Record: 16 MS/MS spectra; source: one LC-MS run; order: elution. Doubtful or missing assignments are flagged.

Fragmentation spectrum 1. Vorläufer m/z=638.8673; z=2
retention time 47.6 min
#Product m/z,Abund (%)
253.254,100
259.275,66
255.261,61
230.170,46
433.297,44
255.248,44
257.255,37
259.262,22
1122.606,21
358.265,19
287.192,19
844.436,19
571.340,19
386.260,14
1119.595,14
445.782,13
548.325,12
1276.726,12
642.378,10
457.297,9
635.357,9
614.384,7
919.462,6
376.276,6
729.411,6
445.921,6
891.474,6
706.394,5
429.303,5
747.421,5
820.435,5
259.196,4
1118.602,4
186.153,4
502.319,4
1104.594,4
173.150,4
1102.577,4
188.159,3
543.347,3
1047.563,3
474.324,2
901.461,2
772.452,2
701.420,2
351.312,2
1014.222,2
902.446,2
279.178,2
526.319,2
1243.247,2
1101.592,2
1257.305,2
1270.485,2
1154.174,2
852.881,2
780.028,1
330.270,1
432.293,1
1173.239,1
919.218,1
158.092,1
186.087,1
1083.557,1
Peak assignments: y1 (376.276), y2 (433.297), y3 (548.325), y4 (635.357), y5 (706.394), y6 (820.435), y7 (891.474), b1 (287.192), b2 (386.260), b3 (457.297), b4 (571.340), b5 (642.378), b6 (729.411), b7 (844.436), b8 (901.461), a1 (259.196), a2 (358.265), a3 (429.303), a4 (543.347), a5 (614.384), a6 (701.420), precursor (1276.726), intact tag (230.170)
Shortlist:
1. (tmt)-GVANASN(deam)GK(tmt), confident
Formula: C48[13C]8H95N13[15N]2O18
Calculated mass: 1275.7189 Da
Backbone bonds with an ion: 8 of 8
Protein's organism: Mytilus galloprovincialis
Order taken from the database: none

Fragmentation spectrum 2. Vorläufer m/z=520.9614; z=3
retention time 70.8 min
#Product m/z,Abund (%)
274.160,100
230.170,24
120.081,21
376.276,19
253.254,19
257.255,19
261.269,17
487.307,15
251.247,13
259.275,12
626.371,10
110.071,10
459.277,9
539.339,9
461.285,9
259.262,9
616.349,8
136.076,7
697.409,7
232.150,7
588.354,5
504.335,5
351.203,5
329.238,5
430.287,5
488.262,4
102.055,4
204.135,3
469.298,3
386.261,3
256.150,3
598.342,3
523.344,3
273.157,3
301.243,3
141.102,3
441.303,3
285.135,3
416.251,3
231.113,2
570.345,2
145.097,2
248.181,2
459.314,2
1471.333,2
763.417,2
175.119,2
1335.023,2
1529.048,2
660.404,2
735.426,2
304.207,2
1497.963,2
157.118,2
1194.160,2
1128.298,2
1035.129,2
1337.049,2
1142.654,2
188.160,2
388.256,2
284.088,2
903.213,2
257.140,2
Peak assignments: y1 (376.276), y2 (539.339), y3 (626.371), y4 (697.409), b2 (487.307), b3 (616.349), b4 (763.417), b2-H2O (469.298), b3-H2O (598.342), a1 (102.055), a2 (459.314), a3 (588.354), a4 (735.426), imm F (120.081), imm Y (136.076), intact tag (230.170)
Shortlist:
1. EK(tmt)EFTASYK(tmt), confident
Formula: C66[13C]8H115N13[15N]2O21
Calculated mass: 1559.8601 Da
Backbone bonds with an ion: 7 of 8
Protein's organism: Mytilus galloprovincialis
Order taken from the database: E1-K2

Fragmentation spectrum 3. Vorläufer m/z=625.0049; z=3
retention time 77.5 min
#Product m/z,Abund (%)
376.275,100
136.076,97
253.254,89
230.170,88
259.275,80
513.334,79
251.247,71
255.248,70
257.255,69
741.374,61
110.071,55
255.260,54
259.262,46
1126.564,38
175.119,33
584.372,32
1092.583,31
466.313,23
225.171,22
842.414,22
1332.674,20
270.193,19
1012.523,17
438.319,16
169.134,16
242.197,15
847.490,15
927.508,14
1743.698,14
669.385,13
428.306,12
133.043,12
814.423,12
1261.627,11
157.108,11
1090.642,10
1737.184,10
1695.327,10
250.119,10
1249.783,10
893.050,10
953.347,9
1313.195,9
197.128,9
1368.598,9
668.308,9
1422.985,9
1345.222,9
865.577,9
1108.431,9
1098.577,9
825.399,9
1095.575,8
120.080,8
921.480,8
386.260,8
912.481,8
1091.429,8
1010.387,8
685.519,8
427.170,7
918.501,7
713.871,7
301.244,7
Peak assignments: y1 (376.275), y2 (513.334), y3 (584.372), y6 (918.501), b2 (270.193), b4 (466.313), b6 (741.374), b7 (842.414), b9 (1012.523), b10 (1126.564), b3-H2O^2 (175.119), b7-NH3 (825.399), a2 (242.197), a4 (438.319), a7 (814.423), a10 (1098.577), imm H (110.071), imm C(cam) (133.043), imm Y (136.076), intact tag (230.170)
Shortlist:
1. RIPVC(cam)DTLGNYAHK(tmt), confident
Formula: C79[13C]4H134N23[15N]O23S
Calculated mass: 1871.9879 Da
Backbone bonds with an ion: 10 of 13
Protein's organism: Mytilus galloprovincialis
Order taken from the database: R1-I2, P3-V4, C5-D6

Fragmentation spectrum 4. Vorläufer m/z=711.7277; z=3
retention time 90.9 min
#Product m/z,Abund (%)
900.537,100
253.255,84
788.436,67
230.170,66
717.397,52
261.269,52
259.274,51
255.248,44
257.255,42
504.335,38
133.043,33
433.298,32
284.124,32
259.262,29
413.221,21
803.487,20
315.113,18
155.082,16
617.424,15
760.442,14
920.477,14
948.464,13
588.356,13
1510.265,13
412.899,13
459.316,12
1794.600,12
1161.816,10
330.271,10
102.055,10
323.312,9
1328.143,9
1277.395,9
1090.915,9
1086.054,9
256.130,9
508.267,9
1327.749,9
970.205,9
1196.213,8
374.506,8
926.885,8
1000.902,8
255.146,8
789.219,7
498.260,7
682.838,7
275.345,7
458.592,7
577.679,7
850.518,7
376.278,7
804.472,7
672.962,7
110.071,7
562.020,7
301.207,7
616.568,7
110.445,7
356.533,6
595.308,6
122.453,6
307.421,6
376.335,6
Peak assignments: y1 (376.278), y2 (433.298), y3 (504.335), y4 (617.424), y6 (803.487), y7 (900.537), b2 (459.316), b3 (588.356), b4 (717.397), b5 (788.436), b6 (948.464), y11-H2O (1327.749), a1 (330.271), a5 (760.442), a6 (920.477), internal PGE (284.124), imm E (102.055), imm C(cam) (133.043), intact tag (230.170)
Shortlist:
1. K(tmt)TEEAC(cam)ATLPGELAGK(tmt), confident
Formula: C86[13C]8H159N21[15N]2O30S
Calculated mass: 2132.1553 Da
Backbone bonds with an ion: 11 of 15
Protein's organism: Mytilus galloprovincialis
Order taken from the database: K1-T2, A7-L9, G11-E12

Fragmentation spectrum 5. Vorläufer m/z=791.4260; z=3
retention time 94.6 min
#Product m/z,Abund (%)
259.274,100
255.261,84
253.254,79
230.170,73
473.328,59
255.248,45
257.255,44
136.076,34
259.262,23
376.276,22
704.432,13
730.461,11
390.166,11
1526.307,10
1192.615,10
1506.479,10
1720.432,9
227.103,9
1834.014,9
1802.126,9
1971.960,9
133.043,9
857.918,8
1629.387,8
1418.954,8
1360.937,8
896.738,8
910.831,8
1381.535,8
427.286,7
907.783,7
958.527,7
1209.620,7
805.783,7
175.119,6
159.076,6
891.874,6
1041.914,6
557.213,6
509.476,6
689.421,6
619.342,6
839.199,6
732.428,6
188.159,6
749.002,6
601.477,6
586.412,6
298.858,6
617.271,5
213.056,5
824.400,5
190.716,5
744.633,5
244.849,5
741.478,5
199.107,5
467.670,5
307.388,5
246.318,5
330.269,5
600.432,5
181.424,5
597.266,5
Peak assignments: y1 (376.276), y2 (473.328), y3 (586.412), y5 (730.461), b4 (732.428), b6 (958.527), b8 (1192.615), a4 (704.432), imm C(cam) (133.043), imm Y (136.076), intact tag (230.170)
Shortlist:
1. LTC(cam)K(tmt)PEYAYGETGSLPK(tmt), fairly confident
Formula: C101[13C]8H172N22[15N]2O32S
Calculated mass: 2371.2499 Da
Backbone bonds with an ion: 7 of 16
Protein's organism: Mytilus galloprovincialis
Order taken from the database: L1-K4, P5-E6, Y7-A8, Y9-T12, G13-S14

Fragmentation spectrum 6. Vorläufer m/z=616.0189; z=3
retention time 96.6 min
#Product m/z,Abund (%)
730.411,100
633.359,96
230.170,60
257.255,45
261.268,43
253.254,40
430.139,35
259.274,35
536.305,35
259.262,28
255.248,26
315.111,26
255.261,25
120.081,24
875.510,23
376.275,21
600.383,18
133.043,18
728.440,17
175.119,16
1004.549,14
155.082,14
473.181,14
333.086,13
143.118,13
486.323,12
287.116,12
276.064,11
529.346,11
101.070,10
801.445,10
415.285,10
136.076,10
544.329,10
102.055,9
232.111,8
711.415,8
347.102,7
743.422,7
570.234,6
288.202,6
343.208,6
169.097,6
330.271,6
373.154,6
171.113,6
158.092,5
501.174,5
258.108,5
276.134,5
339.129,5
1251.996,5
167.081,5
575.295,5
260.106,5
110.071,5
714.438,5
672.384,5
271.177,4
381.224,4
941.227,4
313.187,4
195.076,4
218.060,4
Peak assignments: y1 (175.119), y2 (288.202), y4 (529.346), y5 (600.383), y6 (728.440), y7 (875.510), y8 (1004.549), b2 (171.113), b5 (714.438), y1-NH3 (158.092), y2-NH3 (271.177), y6-NH3 (711.415), y11-NH3^2 (801.445), a2 (143.118), imm Q (101.070), imm E (102.055), imm F (120.081), intact tag (230.170)
Shortlist:
1. VAGK(tmt)EQEFQALQLR, confident
Formula: C79[13C]4H137N22[15N]O24
Calculated mass: 1845.0311 Da
Backbone bonds with an ion: 9 of 13
Protein's organism: Mytilus galloprovincialis
Order taken from the database: V1-A2, G3-E5, L11-Q12

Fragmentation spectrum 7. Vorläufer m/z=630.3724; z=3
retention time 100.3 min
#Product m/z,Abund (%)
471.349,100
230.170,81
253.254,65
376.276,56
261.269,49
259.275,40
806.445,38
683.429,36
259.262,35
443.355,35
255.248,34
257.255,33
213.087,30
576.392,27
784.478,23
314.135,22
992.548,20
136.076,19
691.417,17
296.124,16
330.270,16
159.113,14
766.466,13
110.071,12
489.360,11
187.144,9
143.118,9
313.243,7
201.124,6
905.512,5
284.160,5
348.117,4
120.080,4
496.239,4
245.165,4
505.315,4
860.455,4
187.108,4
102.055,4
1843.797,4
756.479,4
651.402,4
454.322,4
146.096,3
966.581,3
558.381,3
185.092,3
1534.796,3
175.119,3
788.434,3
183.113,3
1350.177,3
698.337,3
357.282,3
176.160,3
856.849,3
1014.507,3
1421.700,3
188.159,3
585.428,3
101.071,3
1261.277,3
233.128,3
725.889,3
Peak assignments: y1 (376.276), y2 (489.360), y3 (576.392), y4 (691.417), y5 (806.445), y6 (905.512), y7 (992.548), b2 (471.349), b4 (683.429), b5 (784.478), y3-H2O (558.381), y5-H2O (788.434), b2-NH3 (454.322), b5-H2O (766.466), b7-H2O (966.581), a1 (330.270), a2 (443.355), a5 (756.479), internal SV-CO (159.113), internal IS-H2O (183.113), internal PD-CO (185.092), internal SV (187.108), internal IS (201.124), internal PD (213.087), internal PDT-H2O (296.124), internal PDT (314.135), intact tag (230.170)
Shortlist:
1. K(tmt)IPDTISVDDSIK(tmt), fairly confident
Formula: C78[13C]8H147N17[15N]2O27
Calculated mass: 1888.0923 Da
Backbone bonds with an ion: 10 of 12
Protein's organism: Mytilus galloprovincialis
Order taken from the database: K1-I2, P3-D4

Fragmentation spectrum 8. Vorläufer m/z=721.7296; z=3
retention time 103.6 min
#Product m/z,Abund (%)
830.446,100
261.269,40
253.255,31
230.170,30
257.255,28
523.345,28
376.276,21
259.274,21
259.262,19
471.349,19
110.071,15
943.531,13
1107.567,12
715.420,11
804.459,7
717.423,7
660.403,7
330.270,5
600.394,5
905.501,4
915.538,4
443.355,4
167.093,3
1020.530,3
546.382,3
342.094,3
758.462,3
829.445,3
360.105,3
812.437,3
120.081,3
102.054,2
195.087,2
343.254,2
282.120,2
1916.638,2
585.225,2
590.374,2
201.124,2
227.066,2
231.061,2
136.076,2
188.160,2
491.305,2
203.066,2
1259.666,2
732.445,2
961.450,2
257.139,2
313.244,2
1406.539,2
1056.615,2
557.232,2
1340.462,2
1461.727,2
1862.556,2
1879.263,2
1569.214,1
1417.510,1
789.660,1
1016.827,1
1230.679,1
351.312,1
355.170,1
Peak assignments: y1 (376.276), y2 (523.345), y3 (660.403), y4 (717.423), y5 (804.459), y6 (905.501), y7 (1020.530), y8 (1107.567), b2 (471.349), b3 (600.394), b4 (715.420), b5 (830.446), b6 (943.531), b7 (1056.615), b5-H2O (812.437), a1 (330.270), a2 (443.355), a6 (915.538), internal GH-CO (167.093), internal GH (195.087), internal IS (201.124), internal SD (203.066), internal DD (231.061), internal SGH (282.120), internal EDD-H2O (342.094), internal EDD (360.105), imm E (102.054), imm H (110.071), imm F (120.081), intact tag (230.170)
Shortlist:
1. K(tmt)LEDDIISDTSGHFK(tmt), confident
Formula: C90[13C]8H157N21[15N]2O31
Calculated mass: 2162.1625 Da
Backbone bonds with an ion: 13 of 14
Order taken from the database: K1-L2

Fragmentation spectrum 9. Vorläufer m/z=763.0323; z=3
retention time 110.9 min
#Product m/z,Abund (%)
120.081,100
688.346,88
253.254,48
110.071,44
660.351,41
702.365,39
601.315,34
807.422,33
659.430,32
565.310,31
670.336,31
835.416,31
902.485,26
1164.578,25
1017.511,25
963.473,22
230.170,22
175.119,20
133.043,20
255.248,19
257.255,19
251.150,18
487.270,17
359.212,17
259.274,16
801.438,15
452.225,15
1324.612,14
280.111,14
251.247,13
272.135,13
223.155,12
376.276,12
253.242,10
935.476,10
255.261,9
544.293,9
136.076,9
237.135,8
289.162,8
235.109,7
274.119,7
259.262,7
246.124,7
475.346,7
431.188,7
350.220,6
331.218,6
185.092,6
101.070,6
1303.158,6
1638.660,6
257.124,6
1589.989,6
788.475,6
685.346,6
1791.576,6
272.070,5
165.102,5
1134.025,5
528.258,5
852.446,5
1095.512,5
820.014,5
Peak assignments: y1 (175.119), y2 (289.162), y3 (452.225), y4 (565.310), y5 (702.365), y6 (801.438), y7 (902.485), y8 (1017.511), y9 (1164.578), y10 (1324.612), b1 (359.212), b2 (487.270), b3 (544.293), b4 (601.315), b5 (688.346), b6 (835.416), b7 (963.473), y2-NH3 (272.135), y5-NH3 (685.346), b5-H2O (670.336), a1 (331.218), a5 (660.351), a6 (807.422), a7 (935.476), internal HI-CO (223.155), internal SF (235.109), internal VH (237.135), internal HI (251.150), internal VHI (350.220), internal HIYN (528.258), imm Q (101.070), imm H (110.071), imm F (120.081), imm C(cam) (133.043), imm Y (136.076), intact tag (230.170)
Shortlist:
1. (tmt)-EQGGSFQC(cam)FDTVHIYNR, leaning

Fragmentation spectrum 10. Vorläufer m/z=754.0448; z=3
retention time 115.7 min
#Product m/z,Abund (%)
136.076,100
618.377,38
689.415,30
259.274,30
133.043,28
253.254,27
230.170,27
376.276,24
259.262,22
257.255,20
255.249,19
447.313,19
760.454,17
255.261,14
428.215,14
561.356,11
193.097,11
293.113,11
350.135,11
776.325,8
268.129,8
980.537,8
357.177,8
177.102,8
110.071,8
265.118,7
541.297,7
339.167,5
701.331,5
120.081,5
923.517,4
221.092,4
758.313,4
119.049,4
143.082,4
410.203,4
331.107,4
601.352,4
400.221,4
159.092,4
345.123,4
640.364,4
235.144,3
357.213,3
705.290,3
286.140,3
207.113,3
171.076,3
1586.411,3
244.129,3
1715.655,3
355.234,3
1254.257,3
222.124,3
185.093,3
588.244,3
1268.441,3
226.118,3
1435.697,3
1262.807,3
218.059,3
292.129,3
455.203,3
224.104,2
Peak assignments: y1 (376.276), y2 (447.313), y3 (561.356), y4 (618.377), y5 (689.415), y6 (760.454), y7 (923.517), y8 (980.537), b7 (705.290), b8 (776.325), y4-NH3 (601.352), b2-H2O (171.076), b3-H2O (331.107), b8-H2O (758.313), internal AA (143.082), internal PS (185.093), internal GY-CO (193.097), internal GY (221.092), internal TAA-H2O (226.118), internal TAA (244.129), internal YE-CO (265.118), internal PST-H2O (268.129), internal PST (286.140), internal GYA (292.129), internal YE (293.113), internal SC(cam)P (345.123), internal YEG (350.135), internal AALV (355.234), internal PSTA (357.177), internal TAAL (357.213), internal PSTAA (428.215), internal PSTAAL (541.297), imm C(cam) (133.043), imm Y (136.076), intact tag (230.170)
Shortlist:
1. TSC(cam)PSTAALVYEGYAAGNAK(tmt), confident
Formula: C95[13C]4H155N24[15N]O33S
Calculated mass: 2259.1044 Da
Backbone bonds with an ion: 10 of 19
Protein's organism: Mytilus galloprovincialis
Order taken from the database: T1-A7, L9-E12

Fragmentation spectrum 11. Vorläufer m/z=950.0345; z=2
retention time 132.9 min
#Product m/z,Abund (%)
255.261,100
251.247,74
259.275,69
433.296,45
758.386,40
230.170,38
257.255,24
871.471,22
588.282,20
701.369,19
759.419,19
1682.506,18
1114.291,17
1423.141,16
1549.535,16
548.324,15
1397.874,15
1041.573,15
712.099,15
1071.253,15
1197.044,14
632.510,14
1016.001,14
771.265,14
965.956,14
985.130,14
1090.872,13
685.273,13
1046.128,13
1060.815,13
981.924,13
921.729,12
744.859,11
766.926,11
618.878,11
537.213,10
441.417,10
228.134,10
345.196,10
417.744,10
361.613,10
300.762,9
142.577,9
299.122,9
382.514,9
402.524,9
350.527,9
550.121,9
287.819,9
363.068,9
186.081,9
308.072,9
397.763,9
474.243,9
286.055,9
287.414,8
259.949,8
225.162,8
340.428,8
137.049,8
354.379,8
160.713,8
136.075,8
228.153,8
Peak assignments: y2 (433.296), y3 (548.324), y5 (759.419), b1 (345.196), b2 (474.243), b4 (588.282), b5 (701.369), b6 (758.386), b7 (871.471), b9 (1041.573), intact tag (230.170)
Shortlist:
1. (tmt)-DEGGIGILGVPNN(deam)GK(tmt), fairly confident
Formula: C77[13C]8H141N19[15N]2O27
Calculated mass: 1898.0515 Da
Backbone bonds with an ion: 10 of 14
Protein's organism: Mytilus galloprovincialis
Order taken from the database: L8-G9, P11-N12, G14-K15

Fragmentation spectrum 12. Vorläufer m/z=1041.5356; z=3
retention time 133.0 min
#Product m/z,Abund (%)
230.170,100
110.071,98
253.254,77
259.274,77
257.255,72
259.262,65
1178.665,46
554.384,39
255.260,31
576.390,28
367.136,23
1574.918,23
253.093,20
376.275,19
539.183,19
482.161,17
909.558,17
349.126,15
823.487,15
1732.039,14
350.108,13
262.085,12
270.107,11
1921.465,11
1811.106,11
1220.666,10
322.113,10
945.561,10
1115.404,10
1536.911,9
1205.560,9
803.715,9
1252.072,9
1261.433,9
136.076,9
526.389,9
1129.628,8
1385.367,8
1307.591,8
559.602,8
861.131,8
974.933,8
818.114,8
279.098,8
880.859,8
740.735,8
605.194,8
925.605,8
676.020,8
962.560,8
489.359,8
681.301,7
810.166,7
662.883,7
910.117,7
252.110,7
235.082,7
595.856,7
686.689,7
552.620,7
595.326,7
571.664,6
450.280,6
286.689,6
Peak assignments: y1 (376.275), y2 (489.359), y3 (576.390), y6 (909.558), y9 (1178.665), y12 (1732.039), b3 (367.136), b4 (482.161), b5 (539.183), b10 (1115.404), b3-H2O (349.126), b3-NH3 (350.108), b11-NH3 (1261.433), internal PGD (270.107), internal PVK(tmt) (554.384), internal PVK(tmt)PGD (823.487), imm H (110.071), imm Y (136.076), intact tag (230.170)
Shortlist:
1. DNHDGTC(cam)TVDYLPVK(tmt)PGDYAVSIK(tmt), fairly confident
Formula: C132[13C]8H218N32[15N]2O44S
Calculated mass: 3121.5796 Da
Backbone bonds with an ion: 10 of 23
Protein's organism: Mytilus galloprovincialis
Order taken from the database: D1-H3, T6-D10, Y11-L12, P13-K15, P16-D18, Y19-V21

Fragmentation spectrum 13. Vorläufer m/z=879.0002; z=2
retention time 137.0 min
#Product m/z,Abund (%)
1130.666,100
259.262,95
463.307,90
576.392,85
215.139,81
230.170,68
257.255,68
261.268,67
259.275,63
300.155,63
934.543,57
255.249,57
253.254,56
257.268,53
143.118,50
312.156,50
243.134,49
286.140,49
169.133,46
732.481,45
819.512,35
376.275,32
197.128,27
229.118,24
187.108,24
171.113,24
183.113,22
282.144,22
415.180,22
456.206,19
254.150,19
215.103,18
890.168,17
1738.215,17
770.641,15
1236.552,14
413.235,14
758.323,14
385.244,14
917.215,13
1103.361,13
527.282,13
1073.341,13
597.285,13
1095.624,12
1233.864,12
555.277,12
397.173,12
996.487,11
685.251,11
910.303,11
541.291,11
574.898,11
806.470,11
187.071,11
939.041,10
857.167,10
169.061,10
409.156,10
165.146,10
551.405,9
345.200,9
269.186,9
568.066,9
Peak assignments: y1 (376.275), y2 (463.307), y3 (576.392), y5 (732.481), y6 (819.512), y7 (934.543), y9 (1130.666), b2 (243.134), b3 (300.155), b4 (413.235), b3-H2O (282.144), a2 (215.139), a4 (385.244), internal GID (286.140), internal DVP (312.156), internal EGID (415.180), internal PVDSG (456.206), internal PVDSGV (555.277), intact tag (230.170)
Shortlist:
1. LEGIDVPVDSGVLSK(tmt), confident
Formula: C75[13C]4H134N17[15N]O26
Calculated mass: 1755.9821 Da
Backbone bonds with an ion: 10 of 14
Protein's organism: Mytilus galloprovincialis
Order taken from the database: L1-E2, D5-V6, P7-V8, G11-V12

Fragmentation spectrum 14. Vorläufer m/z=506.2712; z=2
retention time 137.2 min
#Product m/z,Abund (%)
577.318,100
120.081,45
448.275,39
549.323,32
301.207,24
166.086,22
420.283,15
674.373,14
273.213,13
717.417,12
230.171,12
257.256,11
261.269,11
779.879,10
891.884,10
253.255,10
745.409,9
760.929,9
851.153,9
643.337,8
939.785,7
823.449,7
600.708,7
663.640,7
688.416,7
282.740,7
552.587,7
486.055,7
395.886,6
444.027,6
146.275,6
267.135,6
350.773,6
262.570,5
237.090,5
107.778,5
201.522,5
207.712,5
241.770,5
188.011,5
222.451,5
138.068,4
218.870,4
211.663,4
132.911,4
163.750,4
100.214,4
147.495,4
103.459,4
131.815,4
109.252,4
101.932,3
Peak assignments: y1 (166.086), y2 (267.135), b1 (301.207), b2 (448.275), b3 (577.318), b4 (674.373), b5 (745.409), a1 (273.213), a2 (420.283), a3 (549.323), a5 (717.417), imm F (120.081), intact tag (230.171)
Shortlist:
1. (tmt)-AFEPATF, confident
Formula: C46[13C]4H71N8[15N]O13
Calculated mass: 1010.5276 Da
Backbone bonds with an ion: 6 of 6
Protein's organism: Mytilus galloprovincialis
Specificity: one end was not made by the enzyme
Order taken from the database: none

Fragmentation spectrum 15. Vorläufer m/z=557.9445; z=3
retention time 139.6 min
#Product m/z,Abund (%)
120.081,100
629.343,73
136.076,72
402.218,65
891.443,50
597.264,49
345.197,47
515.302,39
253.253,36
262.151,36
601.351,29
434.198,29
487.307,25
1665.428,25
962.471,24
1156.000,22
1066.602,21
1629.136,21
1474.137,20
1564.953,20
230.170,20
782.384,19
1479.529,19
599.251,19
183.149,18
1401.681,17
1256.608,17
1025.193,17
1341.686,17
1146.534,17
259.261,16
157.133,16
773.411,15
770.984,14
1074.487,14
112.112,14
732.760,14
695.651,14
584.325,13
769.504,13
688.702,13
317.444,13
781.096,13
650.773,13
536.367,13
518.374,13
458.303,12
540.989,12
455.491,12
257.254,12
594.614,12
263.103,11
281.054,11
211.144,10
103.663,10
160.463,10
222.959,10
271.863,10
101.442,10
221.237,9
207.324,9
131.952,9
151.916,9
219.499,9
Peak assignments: y2 (262.151), y4 (434.198), y5 (597.264), b1 (345.197), b2 (402.218), b3 (515.302), b4 (629.343), b6 (891.443), b7 (962.471), a3 (487.307), a4 (601.351), internal FD (263.103), imm F (120.081), imm Y (136.076), intact tag (230.170)
Shortlist:
1. (tmt)-N(deam)GINFDALYGDSR, confident
Formula: C70[13C]4H111N18[15N]O25
Calculated mass: 1670.8103 Da
Backbone bonds with an ion: 9 of 12
Order taken from the database: F5-D6, G10-D11, S12-R13

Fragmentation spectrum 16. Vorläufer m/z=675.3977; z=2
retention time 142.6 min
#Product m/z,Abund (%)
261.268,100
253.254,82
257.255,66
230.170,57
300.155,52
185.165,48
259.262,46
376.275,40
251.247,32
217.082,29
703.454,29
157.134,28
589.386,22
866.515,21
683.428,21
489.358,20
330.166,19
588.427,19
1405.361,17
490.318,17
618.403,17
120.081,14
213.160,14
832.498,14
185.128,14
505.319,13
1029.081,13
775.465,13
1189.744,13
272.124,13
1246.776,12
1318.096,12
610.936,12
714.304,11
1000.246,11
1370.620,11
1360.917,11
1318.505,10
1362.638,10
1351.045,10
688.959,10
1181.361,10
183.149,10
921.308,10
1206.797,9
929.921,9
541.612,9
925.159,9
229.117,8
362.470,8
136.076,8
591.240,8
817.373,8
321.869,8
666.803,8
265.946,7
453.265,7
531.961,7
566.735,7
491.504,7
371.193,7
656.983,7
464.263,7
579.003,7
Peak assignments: y1 (376.275), y2 (489.358), y3 (588.427), y4 (703.454), y5 (866.515), b2 (185.128), b3 (300.155), b4 (371.193), a2 (157.134), imm Y (136.076), intact tag (230.170)
Shortlist:
1. ALDALYDVIK(tmt), confident
Formula: C60[13C]4H105N12[15N]O18
Calculated mass: 1348.7805 Da
Backbone bonds with an ion: 8 of 9
Protein's organism: Mytilus galloprovincialis
Order taken from the database: A1-L2

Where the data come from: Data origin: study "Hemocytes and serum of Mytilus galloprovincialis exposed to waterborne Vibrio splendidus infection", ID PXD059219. The sample was sourced from Mytilus galloprovincialis. Conditions of this sample: run type: fraction series; material: hemocytes; tmt mix: 5 control and 5 Vibrio splendidus infected pools; fraction: high pH fraction 4. The protease used was trypsin. Recorded on LTQ Orbitrap Elite.